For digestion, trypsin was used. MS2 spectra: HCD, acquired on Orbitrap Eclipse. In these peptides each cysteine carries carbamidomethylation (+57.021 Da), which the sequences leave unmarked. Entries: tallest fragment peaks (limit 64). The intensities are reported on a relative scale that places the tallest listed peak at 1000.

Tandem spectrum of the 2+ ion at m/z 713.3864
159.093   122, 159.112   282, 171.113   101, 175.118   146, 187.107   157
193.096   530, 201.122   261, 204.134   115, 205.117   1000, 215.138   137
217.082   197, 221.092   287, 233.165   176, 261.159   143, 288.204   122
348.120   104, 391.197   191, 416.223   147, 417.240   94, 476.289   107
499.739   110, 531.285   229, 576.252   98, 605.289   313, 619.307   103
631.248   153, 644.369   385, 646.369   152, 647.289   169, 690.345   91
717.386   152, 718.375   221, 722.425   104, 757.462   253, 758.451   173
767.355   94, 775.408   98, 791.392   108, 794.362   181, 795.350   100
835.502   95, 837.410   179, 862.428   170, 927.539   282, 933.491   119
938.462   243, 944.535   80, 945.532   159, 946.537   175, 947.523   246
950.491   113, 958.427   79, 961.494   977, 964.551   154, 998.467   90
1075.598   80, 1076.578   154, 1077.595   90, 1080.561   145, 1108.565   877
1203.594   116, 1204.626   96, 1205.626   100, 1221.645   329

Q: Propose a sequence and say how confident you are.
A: GLYGIKDDVFLSV (0.99)

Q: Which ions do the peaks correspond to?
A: b2 at 171.113; y2-H2O at 187.107; y2 at 205.117; b4 at 391.197; b8 at 862.428; b9 at 961.494; b10 at 1108.565; b11-NH3 at 1204.626; b11-NH3 13C at 1205.626; b11 at 1221.645

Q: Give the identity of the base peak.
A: Ion: y2. m/z: 205.117. Corresponds to the last 2 residues (SV), charge 1+.

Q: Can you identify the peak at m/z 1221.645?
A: m/z 1221.645 = b11; the first 11 residues (GLYGIKDDVFL), charge 1+.

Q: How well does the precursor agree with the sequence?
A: The error is +2.2 ppm, given a calculated m/z of 713.3848.